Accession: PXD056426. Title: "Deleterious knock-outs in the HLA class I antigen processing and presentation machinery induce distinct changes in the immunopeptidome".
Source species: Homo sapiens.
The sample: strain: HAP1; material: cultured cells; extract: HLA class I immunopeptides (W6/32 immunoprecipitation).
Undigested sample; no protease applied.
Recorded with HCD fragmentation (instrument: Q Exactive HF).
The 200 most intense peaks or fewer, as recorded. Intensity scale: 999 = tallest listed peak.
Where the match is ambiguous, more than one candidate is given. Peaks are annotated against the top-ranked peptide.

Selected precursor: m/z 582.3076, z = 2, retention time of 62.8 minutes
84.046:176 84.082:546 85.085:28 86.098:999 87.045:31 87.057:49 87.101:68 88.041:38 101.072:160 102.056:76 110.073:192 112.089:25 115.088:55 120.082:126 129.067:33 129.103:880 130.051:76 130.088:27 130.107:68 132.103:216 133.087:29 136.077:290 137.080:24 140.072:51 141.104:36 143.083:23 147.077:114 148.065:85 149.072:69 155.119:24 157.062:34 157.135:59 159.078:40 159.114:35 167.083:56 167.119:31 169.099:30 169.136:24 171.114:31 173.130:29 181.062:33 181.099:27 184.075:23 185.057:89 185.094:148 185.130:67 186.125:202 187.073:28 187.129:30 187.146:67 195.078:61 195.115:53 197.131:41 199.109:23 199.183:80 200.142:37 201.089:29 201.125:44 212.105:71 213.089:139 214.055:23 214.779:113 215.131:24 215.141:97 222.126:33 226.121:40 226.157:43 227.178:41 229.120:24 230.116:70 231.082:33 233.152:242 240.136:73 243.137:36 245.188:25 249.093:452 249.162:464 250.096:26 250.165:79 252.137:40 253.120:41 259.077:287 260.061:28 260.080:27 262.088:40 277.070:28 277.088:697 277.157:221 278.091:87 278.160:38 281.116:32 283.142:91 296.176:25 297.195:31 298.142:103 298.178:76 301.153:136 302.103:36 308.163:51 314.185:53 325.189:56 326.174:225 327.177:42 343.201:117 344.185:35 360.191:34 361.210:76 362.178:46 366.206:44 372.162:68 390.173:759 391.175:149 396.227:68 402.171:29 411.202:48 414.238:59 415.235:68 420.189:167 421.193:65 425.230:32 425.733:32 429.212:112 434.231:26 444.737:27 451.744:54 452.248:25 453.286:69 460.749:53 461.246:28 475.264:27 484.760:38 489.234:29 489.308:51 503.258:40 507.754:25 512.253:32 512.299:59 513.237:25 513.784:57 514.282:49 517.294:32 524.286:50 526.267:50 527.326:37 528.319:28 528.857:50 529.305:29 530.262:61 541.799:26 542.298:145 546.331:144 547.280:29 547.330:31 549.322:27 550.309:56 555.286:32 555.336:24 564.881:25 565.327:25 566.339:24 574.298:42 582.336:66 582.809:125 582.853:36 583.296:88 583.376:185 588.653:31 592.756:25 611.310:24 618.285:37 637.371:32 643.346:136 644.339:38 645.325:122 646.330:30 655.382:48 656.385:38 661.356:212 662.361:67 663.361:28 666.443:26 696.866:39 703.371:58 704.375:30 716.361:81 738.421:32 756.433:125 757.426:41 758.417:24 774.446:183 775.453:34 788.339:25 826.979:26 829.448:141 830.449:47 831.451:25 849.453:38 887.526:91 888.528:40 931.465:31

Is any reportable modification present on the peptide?
Yes. Mods: oxidation on M1.

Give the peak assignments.
132.103 (y1), 233.152 (y2), 361.210 (y3), 489.308 (y4), 546.331 (y5), 661.356 (y6), 774.446 (y7), 887.526 (y8), 277.088 (b2), 390.173 (b3), 503.258 (b4), 618.285 (b5), 931.465 (b8), 215.141 (y2-H2O), 343.201 (y3-H2O), 344.185 (y3-NH3), 528.319 (y5-H2O), 529.305 (y5-NH3), 643.346 (y6-H2O), 756.433 (y7-H2O), 213.089 (b2-CH4SO), 259.077 (b2-H2O), 326.174 (b3-CH4SO), 372.162 (b3-H2O), 611.310 (b6-CH4SO), 507.754 (b9-H2O++), 249.093 (a2), 362.178 (a3), 475.264 (a4), 550.309 (precursor-CH4SO++), 301.153 (int(DGK)), 314.185 (int(GKQ)), 414.238 (int(LDGK)), 415.235 (int(GKQT)), 429.212 (int(DGKQ)), 84.046 (imm E-H2O), 84.082 (imm K-NH3), 86.098 (imm L/I), 88.041 (imm D), 101.072 (imm Q), 102.056 (imm E), 85.085 (imm K-NH3 isotope), 87.101 (imm L/I isotope), 250.096 (a2 isotope), 260.080 (b2-H2O isotope), 278.091 (b2 isotope), 327.177 (b3-CH4SO isotope), 391.175 (b3 isotope), 547.330 (y5 isotope), 644.339 (y6-H2O isotope), 662.361 (y6 isotope), 663.361 (y6 2nd isotope), 757.426 (y7-H2O isotope), 758.417 (y7-H2O 2nd isotope), 775.453 (y7 isotope), 888.528 (y8 isotope)

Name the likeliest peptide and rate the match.
M(ox)ELLDGKQTL
Conf.: 0.99

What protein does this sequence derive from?
Condensin complex subunit 1 (NCAPD2, Q15021), residues 1002 to 1011.